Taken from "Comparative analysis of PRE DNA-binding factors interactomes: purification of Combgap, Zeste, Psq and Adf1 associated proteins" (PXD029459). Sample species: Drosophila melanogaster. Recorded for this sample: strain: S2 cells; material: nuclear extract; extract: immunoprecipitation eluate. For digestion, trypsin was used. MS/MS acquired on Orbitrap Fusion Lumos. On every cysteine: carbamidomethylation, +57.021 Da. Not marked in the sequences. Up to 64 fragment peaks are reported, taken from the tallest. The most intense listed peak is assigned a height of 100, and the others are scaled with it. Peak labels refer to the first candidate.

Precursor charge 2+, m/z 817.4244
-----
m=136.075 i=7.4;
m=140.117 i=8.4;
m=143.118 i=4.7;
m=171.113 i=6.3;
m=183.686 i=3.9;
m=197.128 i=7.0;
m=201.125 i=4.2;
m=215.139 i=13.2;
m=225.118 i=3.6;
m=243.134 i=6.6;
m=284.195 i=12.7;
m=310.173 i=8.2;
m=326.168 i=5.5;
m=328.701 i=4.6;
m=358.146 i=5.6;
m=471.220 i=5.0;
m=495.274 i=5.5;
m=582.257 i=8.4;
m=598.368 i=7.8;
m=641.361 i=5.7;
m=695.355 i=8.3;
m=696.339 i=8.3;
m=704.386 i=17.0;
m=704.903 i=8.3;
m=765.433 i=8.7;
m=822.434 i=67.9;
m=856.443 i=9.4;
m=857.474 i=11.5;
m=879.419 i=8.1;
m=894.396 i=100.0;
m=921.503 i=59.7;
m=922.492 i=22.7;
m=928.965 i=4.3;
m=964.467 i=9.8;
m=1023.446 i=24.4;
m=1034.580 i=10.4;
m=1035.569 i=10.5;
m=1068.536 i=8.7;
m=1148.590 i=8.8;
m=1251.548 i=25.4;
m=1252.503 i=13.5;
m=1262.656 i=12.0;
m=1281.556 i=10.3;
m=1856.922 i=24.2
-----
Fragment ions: y2 +YK 310.173, y7 822.434, y8 +V 921.503, y9 +I 1034.580, y11 +NN 1262.656, b2 +EL 243.134, b5-H2O 582.257, a2 215.139, LENN internal 471.220, imm Y 136.075
Top hit: ELENNIVGVNEIYK
Match probability: 90%
Molecular formula: C72H116N18O25; Theoretical neutral mass: 1632.8359 Da; Precursor mass error: -1.0 ppm; Matched intensity: 32%; Backbone bonds with an ion: 6 of 13; From protein: LD23667p (Syx7, Q7K0X9); Protein positions: 197-210; Precursor neutral mass: 1632.834 Da; Residues the ladder does not order: E1-L2, G8-I12, Y13-K14